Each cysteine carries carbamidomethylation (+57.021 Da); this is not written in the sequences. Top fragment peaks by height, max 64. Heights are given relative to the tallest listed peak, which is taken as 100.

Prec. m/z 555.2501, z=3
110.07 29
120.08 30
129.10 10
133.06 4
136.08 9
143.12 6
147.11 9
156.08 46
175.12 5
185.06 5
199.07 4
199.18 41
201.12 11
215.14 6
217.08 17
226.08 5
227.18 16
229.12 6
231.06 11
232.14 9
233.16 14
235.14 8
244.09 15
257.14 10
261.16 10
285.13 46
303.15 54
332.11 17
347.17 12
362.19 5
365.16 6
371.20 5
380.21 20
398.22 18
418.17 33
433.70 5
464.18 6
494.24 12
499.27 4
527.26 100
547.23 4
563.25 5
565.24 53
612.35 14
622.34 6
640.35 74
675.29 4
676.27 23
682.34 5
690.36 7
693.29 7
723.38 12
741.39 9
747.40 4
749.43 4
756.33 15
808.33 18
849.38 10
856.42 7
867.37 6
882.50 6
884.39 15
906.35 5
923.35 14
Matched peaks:
imm(H)	110.07
imm(F)	120.08
y_1	156.08
int TD-H2O	199.07
int IT	215.14
int TD	217.08
int DD	231.06
int FI-CO	233.16
int DQ	244.09
a_2	257.14
int FI	261.16
b_2	285.13
y_2	303.15
int TDD	332.11
b_6-H2O 2+	362.19
b_6 2+	371.20
b_3-H2O	380.21
b_3	398.22
y_3	418.17
a_4	499.27
b_4	527.26
y_4-H2O	547.23
y_4	565.24
a_5	612.35
b_5-H2O	622.34
b_5	640.35
y_5-H2O	675.29
y_5-NH3	676.27
y_5	693.29
b_6-H2O	723.38
b_6	741.39
y_6	808.33
b_7	856.42
y_7	923.35
Best hit: HFIEITDDQFDFH - 99%
Modified residues: none
Elemental formula: C77H102N18O24
Mass error: -1.8 ppm
Bond coverage: 11 of 12
Protein's organism: Homo sapiens
Observed mass: 1662.728 Da
Residues the ladder does not order: H1-F2

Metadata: The sample was prepared from Homo sapiens. The method of fragmentation was HCD.